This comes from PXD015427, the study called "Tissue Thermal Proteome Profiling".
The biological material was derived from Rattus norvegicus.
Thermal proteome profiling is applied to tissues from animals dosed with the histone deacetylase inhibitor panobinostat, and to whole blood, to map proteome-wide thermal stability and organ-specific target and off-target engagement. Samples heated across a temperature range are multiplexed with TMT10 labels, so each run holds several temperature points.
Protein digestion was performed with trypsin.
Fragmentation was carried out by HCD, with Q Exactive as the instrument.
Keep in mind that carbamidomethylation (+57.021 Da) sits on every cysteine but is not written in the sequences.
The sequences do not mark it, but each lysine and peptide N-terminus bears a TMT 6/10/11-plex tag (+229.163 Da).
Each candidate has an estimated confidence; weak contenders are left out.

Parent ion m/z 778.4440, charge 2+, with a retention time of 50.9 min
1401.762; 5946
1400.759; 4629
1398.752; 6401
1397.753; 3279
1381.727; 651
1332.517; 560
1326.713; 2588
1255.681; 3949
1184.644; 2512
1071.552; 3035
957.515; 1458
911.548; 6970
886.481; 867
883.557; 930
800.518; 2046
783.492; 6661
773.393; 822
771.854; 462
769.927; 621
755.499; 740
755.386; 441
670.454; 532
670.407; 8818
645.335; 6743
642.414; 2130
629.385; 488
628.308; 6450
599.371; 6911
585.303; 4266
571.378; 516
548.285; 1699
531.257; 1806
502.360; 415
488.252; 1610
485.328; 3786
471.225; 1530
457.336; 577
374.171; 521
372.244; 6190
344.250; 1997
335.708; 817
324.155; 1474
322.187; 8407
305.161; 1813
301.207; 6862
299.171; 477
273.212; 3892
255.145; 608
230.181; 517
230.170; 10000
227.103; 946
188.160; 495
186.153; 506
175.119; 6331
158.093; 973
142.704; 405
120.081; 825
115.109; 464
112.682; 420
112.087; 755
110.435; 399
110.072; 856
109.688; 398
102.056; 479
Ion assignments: [(175.119, "y1"), (322.187, "y2"), (548.285, "y4"), (645.335, "y5"), (773.393, "y6"), (886.481, "y7"), (957.515, "y8"), (1071.552, "y9"), (1184.644, "y10"), (1255.681, "y11"), (301.207, "b1"), (372.244, "b2"), (485.328, "b3"), (599.371, "b4"), (670.407, "b5"), (783.492, "b6"), (911.548, "b7"), (158.093, "y1-NH3"), (305.161, "y2-NH3"), (531.257, "y4-NH3"), (628.308, "y5-NH3"), (755.386, "y6-H2O"), (273.212, "a1"), (344.250, "a2"), (457.336, "a3"), (571.378, "a4"), (642.414, "a5"), (755.499, "a6"), (883.557, "a7"), (769.927, "parent-NH3 2+"), (227.103, "internal-PE"), (299.171, "internal-ALN"), (324.155, "internal-PPE"), (374.171, "internal-PEF"), (471.225, "internal-PPEF"), (102.056, "imm. E"), (112.087, "imm. R-NH3"), (120.081, "imm. F"), (230.170, "intact tag")]
Candidate: AALNALQPPEFR (confidence 0.99)
Modifications: only the fixed ones | Chemical formula: C68[13C]4H115N18[15N]O19 | Share of listed intensity explained: 75% | Backbone bonds with an ion: 10 of 11 | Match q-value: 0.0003 | Species: Rattus norvegicus